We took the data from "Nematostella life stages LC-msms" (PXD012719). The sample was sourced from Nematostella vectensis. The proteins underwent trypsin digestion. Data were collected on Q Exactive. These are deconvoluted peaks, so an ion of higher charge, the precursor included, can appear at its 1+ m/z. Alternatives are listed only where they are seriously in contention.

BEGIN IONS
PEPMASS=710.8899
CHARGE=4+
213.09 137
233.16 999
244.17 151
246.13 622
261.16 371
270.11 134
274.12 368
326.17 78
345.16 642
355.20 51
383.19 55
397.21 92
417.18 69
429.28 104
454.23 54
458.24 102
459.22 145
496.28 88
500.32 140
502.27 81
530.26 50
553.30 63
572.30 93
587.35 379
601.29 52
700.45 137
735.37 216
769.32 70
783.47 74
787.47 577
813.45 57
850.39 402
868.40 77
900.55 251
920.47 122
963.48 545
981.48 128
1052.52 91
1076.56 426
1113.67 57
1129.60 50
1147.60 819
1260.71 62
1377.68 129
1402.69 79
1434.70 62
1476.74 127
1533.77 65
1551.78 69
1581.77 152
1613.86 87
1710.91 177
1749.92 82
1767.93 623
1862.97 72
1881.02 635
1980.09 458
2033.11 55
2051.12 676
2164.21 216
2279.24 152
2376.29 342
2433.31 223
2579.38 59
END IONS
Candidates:
1. FIFGPDLAVLGPHESFNVLSLSAGKPK, 0.99
PTMs: none; Share of listed intensity explained: 53%; Bond coverage: 18 of 26; Precursor neutral mass: 2839.530 Da; Order not shown by the fragments: F1-I2, H13-F16, N17-V18, S20-L21, G24-K25, P26-K27
Fragment matches:
a2 233.16
y20 2051.12
y18 1881.02
y17 1767.93
y8 787.47
y19 1980.09
y6 587.35
b2 261.16
y23 2376.29
y9 900.55
y24 2433.31
y21 2164.21
y16 1710.91
y22 2279.24
y2 244.17
y5 500.32
int PD 213.09
int GPD 270.11
y4 429.28
int PDLA 397.21
y15 1613.86
y17-H2O 1749.92
int PDL 326.17
int FGPD 417.18
b25-H2O 2579.38
y11 1113.67
int GPDL 383.19
y20-H2O 2033.11